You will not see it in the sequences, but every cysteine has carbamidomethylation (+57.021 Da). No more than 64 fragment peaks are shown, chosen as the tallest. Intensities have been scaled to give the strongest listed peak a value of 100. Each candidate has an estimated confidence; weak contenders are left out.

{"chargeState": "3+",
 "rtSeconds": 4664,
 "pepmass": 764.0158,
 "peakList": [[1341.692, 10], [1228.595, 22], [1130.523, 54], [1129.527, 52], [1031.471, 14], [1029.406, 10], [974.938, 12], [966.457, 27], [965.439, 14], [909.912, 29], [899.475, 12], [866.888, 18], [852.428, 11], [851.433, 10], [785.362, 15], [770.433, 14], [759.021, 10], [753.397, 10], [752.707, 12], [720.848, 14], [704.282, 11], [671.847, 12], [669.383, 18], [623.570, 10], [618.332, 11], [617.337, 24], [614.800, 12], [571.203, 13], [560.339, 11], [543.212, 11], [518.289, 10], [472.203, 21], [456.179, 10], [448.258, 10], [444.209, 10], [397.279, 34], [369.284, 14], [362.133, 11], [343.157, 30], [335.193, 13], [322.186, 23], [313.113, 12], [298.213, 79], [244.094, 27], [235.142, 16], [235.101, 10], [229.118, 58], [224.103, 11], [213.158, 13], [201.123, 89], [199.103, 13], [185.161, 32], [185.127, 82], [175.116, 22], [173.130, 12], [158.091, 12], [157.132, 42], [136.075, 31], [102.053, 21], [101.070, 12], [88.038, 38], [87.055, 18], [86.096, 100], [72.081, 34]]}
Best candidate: DLNESYEYDYVETPHLFR 90%
PTMs: none
Chemical formula: C104H144N24O35
Calculated mass: 2289.0226 Da
Matched intensity: 47%
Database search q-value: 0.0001
Measured neutral mass: 2289.026 Da
Assignments:
- 72.081: Imm-V
- 86.096: Imm-L/I
- 87.055: Imm-N
- 88.038: a1
- 102.053: Imm-E
- 136.075: Imm-Y
- 158.091: y1-NH3
- 175.116: y1
- 201.123: a2
- 229.118: b2
- 244.094: NE internal
- 322.186: y2
- 335.193: y5++
- 343.157: b3
- 444.209: a4
- 456.179: YEY internal
- 472.203: b4
- 571.203: YEYD internal
- 669.383: y5
- 704.282: b6-H2O
- 753.397: y6-NH3
- 770.433: y6
- 899.475: y7
- 909.912: y14++
- 965.439: y15-H2O++
- 1031.471: y16++

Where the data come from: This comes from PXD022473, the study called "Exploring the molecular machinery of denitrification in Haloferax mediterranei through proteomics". Organism: Haloferax mediterranei ATCC 33500. Experimental condition: strain: R-4 (ATCC 33500); material: membrane fraction (detergent micelles); genotype: wild type; treatment: anaerobic with 50 mM nitrate (denitrifying); time: 6 days anaerobic incubation; medium: 20% salt water with 0.5% yeast extract; extract: Triton X-100 solubilised membrane proteins; method: reversed-phase peptide LC, positive ESI QTOF, Auto MS/MS. Digestion of the proteins employed trypsin. Peptides were fragmented with CID.